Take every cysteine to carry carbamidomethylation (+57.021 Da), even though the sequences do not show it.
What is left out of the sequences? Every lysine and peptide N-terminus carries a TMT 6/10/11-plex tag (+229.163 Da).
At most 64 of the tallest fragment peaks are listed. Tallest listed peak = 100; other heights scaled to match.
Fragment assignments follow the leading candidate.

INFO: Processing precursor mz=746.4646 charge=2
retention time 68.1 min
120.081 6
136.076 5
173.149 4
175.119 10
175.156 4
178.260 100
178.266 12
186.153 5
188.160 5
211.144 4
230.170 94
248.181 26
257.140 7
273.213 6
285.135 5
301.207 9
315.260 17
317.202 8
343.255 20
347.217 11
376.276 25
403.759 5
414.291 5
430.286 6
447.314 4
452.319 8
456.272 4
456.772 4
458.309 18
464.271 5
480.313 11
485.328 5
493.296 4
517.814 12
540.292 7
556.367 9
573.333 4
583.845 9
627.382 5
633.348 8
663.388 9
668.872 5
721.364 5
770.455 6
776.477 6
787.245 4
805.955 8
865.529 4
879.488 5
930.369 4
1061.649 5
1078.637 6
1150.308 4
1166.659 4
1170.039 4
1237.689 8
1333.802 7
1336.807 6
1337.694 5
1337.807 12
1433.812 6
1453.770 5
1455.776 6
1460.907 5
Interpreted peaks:
175.119 y1
230.170 intact tag
273.213 a1
301.207 b1
403.759 b6 2+
414.291 b2
458.309 y4
485.328 b3
517.814 b8 2+
556.367 b4
573.333 y5
1078.637 y10
Match: ALAAHLLDLGLR, 90%
PTMs: only the fixed ones | Precursor mass error: +0.7 ppm | Explained intensity: 28% | Taxon: Cricetulus griseus | Precursor neutral mass: 1490.915 Da

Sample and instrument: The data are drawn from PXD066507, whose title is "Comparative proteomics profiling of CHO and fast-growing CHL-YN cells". The material is from Cricetulus griseus. Cleavage enzyme: trypsin. Spectra were acquired by HCD fragmentation; the instrument was Orbitrap Fusion Lumos.